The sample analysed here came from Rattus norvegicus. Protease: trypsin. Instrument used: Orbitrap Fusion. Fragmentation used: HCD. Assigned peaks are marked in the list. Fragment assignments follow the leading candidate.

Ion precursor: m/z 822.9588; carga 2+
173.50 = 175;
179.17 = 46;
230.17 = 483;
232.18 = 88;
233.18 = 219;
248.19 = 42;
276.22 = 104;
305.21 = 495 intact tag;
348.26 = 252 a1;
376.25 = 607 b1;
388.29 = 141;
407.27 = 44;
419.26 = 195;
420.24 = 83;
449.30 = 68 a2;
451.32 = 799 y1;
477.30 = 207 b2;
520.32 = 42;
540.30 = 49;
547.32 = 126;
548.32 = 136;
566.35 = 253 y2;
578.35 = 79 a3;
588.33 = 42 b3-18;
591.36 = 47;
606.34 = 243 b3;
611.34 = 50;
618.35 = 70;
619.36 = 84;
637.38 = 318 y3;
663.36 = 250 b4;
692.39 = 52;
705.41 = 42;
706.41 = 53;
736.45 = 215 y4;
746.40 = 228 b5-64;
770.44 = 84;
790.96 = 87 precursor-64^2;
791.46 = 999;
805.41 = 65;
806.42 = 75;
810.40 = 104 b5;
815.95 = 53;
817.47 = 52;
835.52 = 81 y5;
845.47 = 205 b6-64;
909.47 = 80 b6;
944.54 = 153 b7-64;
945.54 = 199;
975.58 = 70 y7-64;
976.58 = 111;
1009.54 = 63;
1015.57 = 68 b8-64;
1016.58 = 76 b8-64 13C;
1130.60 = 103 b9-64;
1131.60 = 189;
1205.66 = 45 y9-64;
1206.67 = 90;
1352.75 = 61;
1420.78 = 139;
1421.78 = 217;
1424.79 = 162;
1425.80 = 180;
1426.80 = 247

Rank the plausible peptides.
[TMTpro]-ATEGM[Oxidation]VVADK[TMTpro]
Match confidence: firm, 99%

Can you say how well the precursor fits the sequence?
Calc. m/z 822.9598, error -1.2 ppm.

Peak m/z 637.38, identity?
The signal at m/z 637.38 is annotated y3: the last 3 residues (ADK), charge 1+.

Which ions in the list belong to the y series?
y1, y2, y3, y4 and y5.

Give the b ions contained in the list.
b1, b2, b3, b4, b5 and b6.